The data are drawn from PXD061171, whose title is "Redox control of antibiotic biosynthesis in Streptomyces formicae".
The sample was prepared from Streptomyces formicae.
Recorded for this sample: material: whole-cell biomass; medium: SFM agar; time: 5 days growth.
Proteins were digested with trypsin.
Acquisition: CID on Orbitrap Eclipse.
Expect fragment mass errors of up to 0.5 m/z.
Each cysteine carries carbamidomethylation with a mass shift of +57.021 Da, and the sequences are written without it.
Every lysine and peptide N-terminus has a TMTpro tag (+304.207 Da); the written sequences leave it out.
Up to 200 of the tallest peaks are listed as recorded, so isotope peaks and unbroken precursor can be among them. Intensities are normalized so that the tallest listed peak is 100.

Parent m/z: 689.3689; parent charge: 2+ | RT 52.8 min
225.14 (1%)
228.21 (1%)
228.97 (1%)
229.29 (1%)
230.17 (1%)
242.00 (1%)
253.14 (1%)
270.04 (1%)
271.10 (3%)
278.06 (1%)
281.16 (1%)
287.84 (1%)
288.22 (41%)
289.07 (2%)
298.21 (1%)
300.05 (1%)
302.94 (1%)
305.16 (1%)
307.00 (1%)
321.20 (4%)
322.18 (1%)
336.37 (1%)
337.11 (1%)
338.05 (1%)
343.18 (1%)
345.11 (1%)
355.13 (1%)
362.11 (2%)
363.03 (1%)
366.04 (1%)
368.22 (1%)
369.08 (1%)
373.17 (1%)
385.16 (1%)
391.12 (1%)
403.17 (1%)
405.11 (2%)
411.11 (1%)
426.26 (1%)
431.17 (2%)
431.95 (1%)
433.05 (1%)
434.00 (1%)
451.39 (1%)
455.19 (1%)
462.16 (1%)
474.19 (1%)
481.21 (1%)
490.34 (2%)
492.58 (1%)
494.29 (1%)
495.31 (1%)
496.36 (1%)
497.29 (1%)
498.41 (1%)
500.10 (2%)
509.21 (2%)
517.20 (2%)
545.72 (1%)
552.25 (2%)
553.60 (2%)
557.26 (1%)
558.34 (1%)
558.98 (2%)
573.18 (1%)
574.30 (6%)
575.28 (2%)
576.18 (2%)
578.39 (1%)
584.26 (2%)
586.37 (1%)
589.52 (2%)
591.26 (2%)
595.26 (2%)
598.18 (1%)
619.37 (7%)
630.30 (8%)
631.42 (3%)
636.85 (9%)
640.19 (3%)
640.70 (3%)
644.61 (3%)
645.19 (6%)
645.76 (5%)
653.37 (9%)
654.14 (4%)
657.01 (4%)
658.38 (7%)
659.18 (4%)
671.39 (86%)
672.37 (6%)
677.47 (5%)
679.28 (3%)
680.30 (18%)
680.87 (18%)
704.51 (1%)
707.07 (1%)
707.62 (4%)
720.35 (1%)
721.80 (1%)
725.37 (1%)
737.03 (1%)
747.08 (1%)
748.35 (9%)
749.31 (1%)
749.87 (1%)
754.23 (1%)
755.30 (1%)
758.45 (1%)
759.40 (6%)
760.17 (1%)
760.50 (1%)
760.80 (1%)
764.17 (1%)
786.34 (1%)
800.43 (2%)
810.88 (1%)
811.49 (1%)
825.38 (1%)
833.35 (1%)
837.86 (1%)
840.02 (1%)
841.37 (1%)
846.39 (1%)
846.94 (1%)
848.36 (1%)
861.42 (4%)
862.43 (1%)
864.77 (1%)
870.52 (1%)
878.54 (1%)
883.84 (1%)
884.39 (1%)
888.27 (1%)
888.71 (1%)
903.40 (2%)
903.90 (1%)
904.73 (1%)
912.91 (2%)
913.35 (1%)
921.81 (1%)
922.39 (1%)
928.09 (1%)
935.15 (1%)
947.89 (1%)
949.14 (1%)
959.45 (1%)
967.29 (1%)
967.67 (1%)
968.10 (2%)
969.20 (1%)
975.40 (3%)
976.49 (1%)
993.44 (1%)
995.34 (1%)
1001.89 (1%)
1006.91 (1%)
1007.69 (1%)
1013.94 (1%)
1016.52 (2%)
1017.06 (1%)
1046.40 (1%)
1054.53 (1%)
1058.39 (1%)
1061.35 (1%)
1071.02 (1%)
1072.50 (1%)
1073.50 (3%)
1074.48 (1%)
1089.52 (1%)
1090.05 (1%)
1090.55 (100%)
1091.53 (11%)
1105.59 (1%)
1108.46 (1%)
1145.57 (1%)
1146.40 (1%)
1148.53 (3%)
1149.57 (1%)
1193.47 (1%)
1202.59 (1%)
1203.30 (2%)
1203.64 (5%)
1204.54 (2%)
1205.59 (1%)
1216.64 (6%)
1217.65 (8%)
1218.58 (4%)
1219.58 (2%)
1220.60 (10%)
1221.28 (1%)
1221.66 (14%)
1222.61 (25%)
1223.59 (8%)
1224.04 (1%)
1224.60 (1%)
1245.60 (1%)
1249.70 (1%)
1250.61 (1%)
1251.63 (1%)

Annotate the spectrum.
y2+ 288.22
y5+ 630.30
y6+ 759.40
b3+ 619.37
b4+ 748.35
b5+ 861.42
b6+ 975.40
b7+ 1090.55
b8+ 1203.64
y2-NH3+ 271.10
b7-NH3+ 1073.50
p-H2O++ 680.30
y5+ M+1 631.42
b4+ M+1 749.31
b5+ M+1 862.43
b6+ M+1 976.49
b7-NH3+ M+1 1074.48
b7+ M+1 1091.53
b8+ M+1 1204.54

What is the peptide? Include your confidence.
{"GQEELNDLR": 0.99}

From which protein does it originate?
NLP/P60 family protein (KY5_2121c, A0A291Q5Z5), residues 87 to 95.

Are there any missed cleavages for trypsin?
It has none.